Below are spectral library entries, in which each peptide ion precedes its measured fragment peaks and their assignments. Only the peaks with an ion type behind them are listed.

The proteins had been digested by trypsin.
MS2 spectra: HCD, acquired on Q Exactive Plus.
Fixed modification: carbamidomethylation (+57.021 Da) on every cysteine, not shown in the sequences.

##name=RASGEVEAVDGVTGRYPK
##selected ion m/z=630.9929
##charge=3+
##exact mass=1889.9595
m/z	Relative intensity	label
130.086	0.22	y1-NH3
136.075	0.54	immonium Y
147.112	0.33	y1
159.074	0.11	AS internal
173.126	0.13	VT-CO internal
201.121	0.14	VT internal
244.163	0.14	y2
300.155	0.18	VEA internal
365.179	0.24	b7²⁺
400.694	0.14	b8²⁺
439.248	0.30	y8²⁺
496.760	0.24	y9²⁺
501.241	0.49	b5
600.308	0.46	b6
620.352	0.20	y5
721.403	0.51	y6
729.350	1.00	b7
800.387	0.92	b8
877.488	0.48	y8
899.454	0.24	b9
975.483	0.17	y9-NH3
992.513	0.90	y9
1014.479	0.19	b10
1071.504	0.18	b11
1091.574	0.12	y10
1092.572	0.12	y10+i
Estimated confidence: 99%

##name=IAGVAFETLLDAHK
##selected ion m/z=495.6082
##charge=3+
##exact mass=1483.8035
m/z	Relative intensity	label
110.071	0.38	immonium H
120.080	1.00	immonium F
129.065	0.05	AG internal
129.101	0.70	y1-H2O
130.086	0.24	y1-NH3
143.117	0.12	VA-CO internal
147.112	0.35	y1
157.096	0.16	GV internal
157.132	0.43	a2
171.112	0.08	VA internal
185.127	0.22	b2
187.143	0.13	TL-CO internal
191.117	0.18	AF-CO internal
197.127	0.07	TL-H2O internal
201.122	0.16	LD-CO internal
209.102	0.26	AH internal
215.137	0.09	TL internal
219.111	0.12	AF internal
228.133	0.33	AGV internal
229.117	0.05	LD internal
242.149	0.07	b3
249.121	0.07	FE-CO internal
266.159	0.09	y2-H2O
277.116	0.08	FE internal
284.170	0.15	y2
299.169	0.10	AGVA internal
355.205	0.15	y3
470.232	0.14	y4
583.317	0.23	y5
696.399	0.14	y6
779.438	0.05	y7-H2O
797.445	0.28	y7
908.479	0.11	y8-H2O
926.487	0.21	y8
1073.557	0.12	y9
1144.590	0.09	y10
Estimated confidence: 99%

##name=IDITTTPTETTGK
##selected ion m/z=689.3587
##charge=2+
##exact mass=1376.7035
m/z	Relative intensity	label
129.102	0.20	y1-H2O
130.086	0.08	y1-NH3
147.112	0.15	y1
171.112	0.04	TP-CO internal
185.091	0.10	TT-H2O internal
187.143	0.10	IT-CO internal
197.127	0.06	IT-H2O internal
199.107	0.05	TP internal
201.122	0.27	a2
203.102	0.05	TT internal
204.133	0.08	y2
215.138	0.20	IT internal
229.117	0.55	b2
305.180	0.10	y3
312.153	0.12	DIT-H2O internal
328.149	0.05	PTE internal
330.164	0.18	DIT internal
342.200	0.11	b3
406.228	0.17	y4
425.238	0.08	b4-H2O
429.194	0.07	TPTE internal
431.211	0.04	DITT internal
443.249	0.09	b4
530.242	0.05	PTETT internal
535.269	0.07	y5
636.316	0.06	y6
715.359	0.10	y7-H2O
733.368	1.00	y7
816.401	0.05	y8-H2O
834.415	0.34	y8
935.462	0.41	y9
1036.510	0.48	y10
1149.594	0.10	y11
1264.621	0.09	y12
Estimated confidence: 99%